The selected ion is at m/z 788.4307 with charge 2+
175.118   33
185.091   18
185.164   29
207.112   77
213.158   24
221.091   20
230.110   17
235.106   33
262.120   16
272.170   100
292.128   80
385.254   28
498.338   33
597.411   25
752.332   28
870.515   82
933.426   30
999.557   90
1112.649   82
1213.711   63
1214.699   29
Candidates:
* AYGATLESWVIIPR (confidence 0.99)
Mods: none; Theoretical neutral mass: 1574.8457 Da; Precursor mass error: +0.7 ppm; Explained intensity: 79%; Bonds covered: 10 of 13; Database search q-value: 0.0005; Neutral mass: 1574.847 Da
Peak identities:
175.118   33 (y1+)
185.091   18 (n/a)
185.164   29 (internal-VI-CO)
207.112   77 (a2+)
213.158   24 (internal-VI)
221.091   20 (internal-YG)
230.110   17 (n/a)
235.106   33 (b2+)
262.120   16 (n/a)
272.170   100 (y2+)
292.128   80 (b3+)
385.254   28 (y3+)
498.338   33 (y4+)
597.411   25 (y5+)
752.332   28 (n/a)
870.515   82 (y7+)
933.426   30 (n/a)
999.557   90 (y8+)
1112.649   82 (y9+)
1213.711   63 (n/a)
1214.699   29 (n/a)

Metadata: Conditions of this sample: organism: Trichodesmium; material: colonies of mixed morphology; setting: open ocean surface, subtropical Atlantic; extract: SDS protein extract, tryptic digest. The proteins underwent trypsin digestion. Instrument | Q Exactive HF.